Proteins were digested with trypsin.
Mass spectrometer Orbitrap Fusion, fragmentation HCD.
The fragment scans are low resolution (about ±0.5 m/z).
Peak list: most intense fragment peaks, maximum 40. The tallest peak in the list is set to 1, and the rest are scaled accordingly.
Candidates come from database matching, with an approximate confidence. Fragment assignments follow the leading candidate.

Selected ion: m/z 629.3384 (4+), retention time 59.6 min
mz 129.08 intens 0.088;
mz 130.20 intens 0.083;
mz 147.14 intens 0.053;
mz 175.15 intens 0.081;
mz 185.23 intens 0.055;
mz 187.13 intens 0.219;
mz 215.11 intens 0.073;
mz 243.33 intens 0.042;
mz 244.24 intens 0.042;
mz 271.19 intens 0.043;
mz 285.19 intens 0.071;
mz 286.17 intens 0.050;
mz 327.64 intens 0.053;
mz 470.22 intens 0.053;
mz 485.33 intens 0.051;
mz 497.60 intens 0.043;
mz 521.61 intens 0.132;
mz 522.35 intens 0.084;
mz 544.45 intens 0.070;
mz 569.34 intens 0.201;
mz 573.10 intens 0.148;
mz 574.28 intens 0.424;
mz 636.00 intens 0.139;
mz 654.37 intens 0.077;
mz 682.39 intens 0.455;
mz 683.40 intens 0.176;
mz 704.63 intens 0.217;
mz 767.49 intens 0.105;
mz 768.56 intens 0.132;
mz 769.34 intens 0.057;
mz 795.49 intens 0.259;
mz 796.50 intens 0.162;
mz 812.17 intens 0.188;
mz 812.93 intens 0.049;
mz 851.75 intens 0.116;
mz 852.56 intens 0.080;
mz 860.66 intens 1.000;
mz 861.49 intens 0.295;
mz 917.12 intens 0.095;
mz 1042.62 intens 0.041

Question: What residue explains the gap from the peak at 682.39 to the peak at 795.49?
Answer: The step is 113.10; leucine or isoleucine (L/I) has residue mass 113.08 and matches it.

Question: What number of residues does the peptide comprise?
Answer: Number of residues: 21.

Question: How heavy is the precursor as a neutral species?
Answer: It comes to 2513.324 Da, via (m/z − 1.00728) × 4.

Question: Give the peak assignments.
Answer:
175.15  y1 +R
544.45  y5
521.61  y9^2+
636.00  y11^2+ +ND
704.63  y12^2+ +H
470.22  y12^3+
768.56  y13^2+ +Q
812.17  y14^2+ +S
860.66  y15^2+ +P
574.28  y15^3+
917.12  y16^2+ +L
569.34  b4
682.39  b5 +L
795.49  b6 +L
851.75  y15-H2O^2+
129.08  a1
654.37  a5
767.49  a6
683.40  b5 13C
796.50  b6 13C

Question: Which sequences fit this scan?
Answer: REPWLLPSQHNDIIRDALGQR (confidence 0.99)

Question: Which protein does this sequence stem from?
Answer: Neutral alpha-glucosidase AB (GANAB, Q14697), residues 684 to 704.

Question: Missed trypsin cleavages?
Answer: The peptide has 2, after R1 and R15.

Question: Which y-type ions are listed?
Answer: y1, y5, y9, y11, y12, y13, y14, y15 and y16.

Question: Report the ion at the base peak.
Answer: The m/z 860.66 peak is y15^2+, meaning the last 15 residues (PSQHNDIIRDALGQR), charge 2+.